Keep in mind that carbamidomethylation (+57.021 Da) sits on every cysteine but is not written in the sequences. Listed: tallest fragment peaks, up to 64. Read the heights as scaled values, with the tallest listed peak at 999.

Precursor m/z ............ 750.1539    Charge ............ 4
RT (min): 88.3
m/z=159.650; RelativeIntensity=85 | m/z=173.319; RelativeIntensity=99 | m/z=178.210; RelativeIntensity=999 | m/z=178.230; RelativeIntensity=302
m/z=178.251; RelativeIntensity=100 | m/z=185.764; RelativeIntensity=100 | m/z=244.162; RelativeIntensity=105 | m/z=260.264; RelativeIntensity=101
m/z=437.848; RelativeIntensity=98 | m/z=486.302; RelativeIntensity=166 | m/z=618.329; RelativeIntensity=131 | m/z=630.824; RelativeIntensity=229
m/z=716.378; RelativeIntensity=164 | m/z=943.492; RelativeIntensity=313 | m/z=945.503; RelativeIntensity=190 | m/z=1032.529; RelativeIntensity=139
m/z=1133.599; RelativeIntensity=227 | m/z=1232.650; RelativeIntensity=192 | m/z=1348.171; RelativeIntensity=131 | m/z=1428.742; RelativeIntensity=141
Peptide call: LPMLYPEVIQQVSAPVVTSTTQEK(gg)PK (confidence 90%)
Modifications: a diglycine remnant of ubiquitin on K24 | Formula: C134H221N33O42S | Calculated mass: 2996.5893 Da | Precursor error: -0.9 ppm | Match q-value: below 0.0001 | Protein match: Dual E2 ubiquitin-conjugating enzyme/E3 ubiquitin-protein ligase BIRC6 (BIRC6, Q9NR09) | Precursor neutral mass: 2996.586 Da
Annotation: [(244.162, "y2"), (486.302, "y3"), (945.503, "y7"), (1032.529, "y8"), (1133.599, "y9"), (1232.650, "y10"), (1428.742, "y12"), (618.329, "b5"), (943.492, "b8")]

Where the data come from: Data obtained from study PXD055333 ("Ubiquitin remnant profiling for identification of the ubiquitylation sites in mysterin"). Sampled organism(s): Homo sapiens. Recorded for this sample: strain: HEK293T; material: cells; genotype: mysterin ATPase mutant (K2426A/K2775A) overexpression; extract: K-ε-GG ubiquitin remnant peptide enrichment. Proteins were digested with trypsin. Mass spectrometer Orbitrap Fusion Lumos, fragmentation HCD.